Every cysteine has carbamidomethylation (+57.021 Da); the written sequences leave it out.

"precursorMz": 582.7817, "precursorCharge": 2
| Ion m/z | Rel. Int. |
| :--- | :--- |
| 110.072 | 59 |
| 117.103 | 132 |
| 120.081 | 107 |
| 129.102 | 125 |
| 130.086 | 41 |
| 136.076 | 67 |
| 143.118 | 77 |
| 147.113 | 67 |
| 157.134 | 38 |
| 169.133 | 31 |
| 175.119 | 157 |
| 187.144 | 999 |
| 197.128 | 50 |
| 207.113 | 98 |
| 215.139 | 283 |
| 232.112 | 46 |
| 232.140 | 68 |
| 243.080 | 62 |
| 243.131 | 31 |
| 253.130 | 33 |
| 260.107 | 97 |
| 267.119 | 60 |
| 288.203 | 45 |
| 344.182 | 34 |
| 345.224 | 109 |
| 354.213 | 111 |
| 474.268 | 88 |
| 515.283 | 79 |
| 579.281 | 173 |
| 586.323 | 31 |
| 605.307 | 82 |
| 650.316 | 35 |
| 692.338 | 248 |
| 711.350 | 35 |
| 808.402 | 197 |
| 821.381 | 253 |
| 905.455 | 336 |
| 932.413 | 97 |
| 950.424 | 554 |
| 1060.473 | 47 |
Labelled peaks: y1 +R = 175.12, y2 +G = 232.14, y3 +L = 345.22, y4 +E = 474.27, y5 +M = 605.31, y6 +S = 692.34, y7 +E = 821.38, y8 +E = 950.42, b2 +TL = 215.14, b3 +E = 344.18, y8-H2O = 932.41, b2-H2O = 197.13, a2 = 187.14, int(LE) = 243.13
Suggested sequence: TLEESMELGR, probability 99%
PTMs: none; Calculated monoisotopic mass: 1163.5492 Da; Error: -0.3 ppm; Explained intensity: 58%; Bond coverage: 8 of 9; Neutral mass: 1163.549 Da

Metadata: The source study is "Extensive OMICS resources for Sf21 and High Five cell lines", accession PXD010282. Species in the dataset: Spodoptera frugiperda and Trichoplusia ni. Enzymatic digestion was performed using trypsin. Multiply charged fragments may be listed at their singly charged m/z, since the data were charge-deconvoluted.